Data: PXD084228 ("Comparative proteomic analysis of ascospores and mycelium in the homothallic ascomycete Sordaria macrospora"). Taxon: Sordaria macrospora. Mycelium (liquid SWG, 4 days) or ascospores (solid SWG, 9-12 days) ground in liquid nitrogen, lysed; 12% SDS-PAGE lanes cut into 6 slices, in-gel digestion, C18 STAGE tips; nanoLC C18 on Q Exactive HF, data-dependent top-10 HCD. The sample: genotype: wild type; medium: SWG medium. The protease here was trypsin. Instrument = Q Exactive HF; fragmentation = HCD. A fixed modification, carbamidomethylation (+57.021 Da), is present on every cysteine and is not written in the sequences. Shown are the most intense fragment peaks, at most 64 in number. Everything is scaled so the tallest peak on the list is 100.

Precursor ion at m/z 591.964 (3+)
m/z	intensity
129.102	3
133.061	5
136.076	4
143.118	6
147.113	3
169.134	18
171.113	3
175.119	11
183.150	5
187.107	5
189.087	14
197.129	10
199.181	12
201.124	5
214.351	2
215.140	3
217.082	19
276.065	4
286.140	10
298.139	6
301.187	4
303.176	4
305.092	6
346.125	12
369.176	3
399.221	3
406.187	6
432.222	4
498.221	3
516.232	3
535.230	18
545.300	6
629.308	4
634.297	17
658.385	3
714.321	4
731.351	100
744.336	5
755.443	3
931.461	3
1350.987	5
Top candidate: SEELGIDVTVPVECAR, 99%
Elemental formula: C74H124N20O28S | Matched intensity: 75% | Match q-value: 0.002 | Source protein: peptidylprolyl isomerase (SMACR_07387, A0A8S8ZNB5) | Position in protein: 21-36 | Order not fixed by the main ion series: S1-E2, L4-G5, T9-V10, C14-A15
Annotation: 731.351 y6, 217.082 b2, 535.230 y4, 169.134 int. VP-CO, 634.297 y5, 189.087 a2, 346.125 b3, 175.119 y1, 197.129 int. VP, 286.140 int. GID, 406.187 y3, 143.118 int. LG-CO, 201.124 int. VT, 744.336 b7, 629.308 b6, 714.321 y6-NH3, 931.461 y8, 516.232 b5, 171.113 int. LG, 498.221 b5-H2O, 399.221 int. LGID